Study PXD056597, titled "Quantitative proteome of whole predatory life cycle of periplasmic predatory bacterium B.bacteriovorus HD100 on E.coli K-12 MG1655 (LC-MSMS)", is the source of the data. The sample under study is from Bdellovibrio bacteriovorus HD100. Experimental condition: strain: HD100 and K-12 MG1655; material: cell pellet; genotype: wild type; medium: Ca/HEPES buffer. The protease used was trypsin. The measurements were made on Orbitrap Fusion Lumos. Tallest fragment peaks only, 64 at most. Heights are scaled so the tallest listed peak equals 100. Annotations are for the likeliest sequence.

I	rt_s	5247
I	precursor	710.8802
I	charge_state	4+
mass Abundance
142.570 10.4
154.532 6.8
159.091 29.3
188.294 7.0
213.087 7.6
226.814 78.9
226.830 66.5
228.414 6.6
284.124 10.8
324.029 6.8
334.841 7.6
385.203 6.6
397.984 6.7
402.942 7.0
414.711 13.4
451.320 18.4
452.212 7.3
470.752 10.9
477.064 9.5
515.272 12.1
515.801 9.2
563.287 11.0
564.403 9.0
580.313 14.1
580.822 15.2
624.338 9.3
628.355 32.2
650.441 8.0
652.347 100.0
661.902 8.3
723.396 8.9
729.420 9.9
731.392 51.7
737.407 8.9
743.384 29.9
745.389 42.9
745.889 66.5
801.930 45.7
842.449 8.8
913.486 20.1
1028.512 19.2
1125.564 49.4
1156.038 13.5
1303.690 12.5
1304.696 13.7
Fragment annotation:
159.091 → imm(W)
213.087 → int. PD
284.124 → int. PDA
515.272 → y4
515.801 → b7²⁺
563.287 → y10²⁺
628.355 → y5
652.347 → b10²⁺
743.384 → y6
745.389 → b11²⁺
745.889 → b11²⁺+i
801.930 → b12²⁺
842.449 → y7
913.486 → y8
1028.512 → y9
1125.564 → y10
1303.690 → b10
1304.696 → b10+i
Putative IDs:
#1 [TMTpro]-GRPNTTVESGWLIPDAVDLGPWR | 0.99
Modifications: a TMTpro tag on the N-terminus
Molecular formula: C122[13C]7H199N33[15N]2O37
Monoisotopic mass: 2839.4942 Da
Mass error: -0.9 ppm
Share of listed intensity explained: 55%
Bonds covered: 11 of 22
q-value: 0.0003
Organism: Bdellovibrio bacteriovorus
Measured neutral mass: 2839.492 Da